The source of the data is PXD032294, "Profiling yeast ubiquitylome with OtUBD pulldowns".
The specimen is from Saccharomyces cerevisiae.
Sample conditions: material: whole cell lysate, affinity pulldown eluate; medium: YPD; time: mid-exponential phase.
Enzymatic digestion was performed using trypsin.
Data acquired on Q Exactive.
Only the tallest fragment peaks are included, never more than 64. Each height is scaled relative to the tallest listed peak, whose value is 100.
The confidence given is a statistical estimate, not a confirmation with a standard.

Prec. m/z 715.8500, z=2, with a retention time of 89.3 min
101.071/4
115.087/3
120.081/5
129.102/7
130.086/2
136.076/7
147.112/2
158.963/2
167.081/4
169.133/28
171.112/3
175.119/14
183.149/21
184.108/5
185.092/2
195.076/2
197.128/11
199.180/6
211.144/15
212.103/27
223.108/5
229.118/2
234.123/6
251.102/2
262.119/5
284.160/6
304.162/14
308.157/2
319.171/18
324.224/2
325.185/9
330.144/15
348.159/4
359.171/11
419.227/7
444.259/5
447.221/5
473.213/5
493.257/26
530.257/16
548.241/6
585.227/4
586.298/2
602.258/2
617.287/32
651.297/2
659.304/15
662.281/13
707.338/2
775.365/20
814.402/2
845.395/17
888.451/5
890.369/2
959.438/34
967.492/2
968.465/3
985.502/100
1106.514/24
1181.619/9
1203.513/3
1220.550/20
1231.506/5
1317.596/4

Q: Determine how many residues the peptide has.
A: 12 residues long.

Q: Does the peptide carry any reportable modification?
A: No, nothing to report.

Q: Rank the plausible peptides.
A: LPNFNEVSPEER
Certainty: secure

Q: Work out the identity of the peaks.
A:
mz,ion
120.081,imm(F)
175.119,y1
183.149,a2
211.144,b2
284.160,internal-VSP
304.162,y2
308.157,b3-NH3
325.185,b3
359.171,internal-PNF
473.213,internal-PNFN
530.257,y4
586.298,b5
602.258,y10-NH3^2
617.287,y5
659.304,y11^2
707.338,prec-NH3^2
814.402,b7
845.395,y7
959.438,y8
1106.514,y9
1203.513,y10-NH3
1220.550,y10
1317.596,y11

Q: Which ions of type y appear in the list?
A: y1, y2, y4, y5, y7, y8, y9, y10 and y11.

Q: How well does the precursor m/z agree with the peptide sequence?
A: The m/z should be 715.8492 in theory, so the error is +1.2 ppm.

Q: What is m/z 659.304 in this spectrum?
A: What appears at m/z 659.304 is y11^2, namely the last 11 residues (PNFNEVSPEER), charge 2+.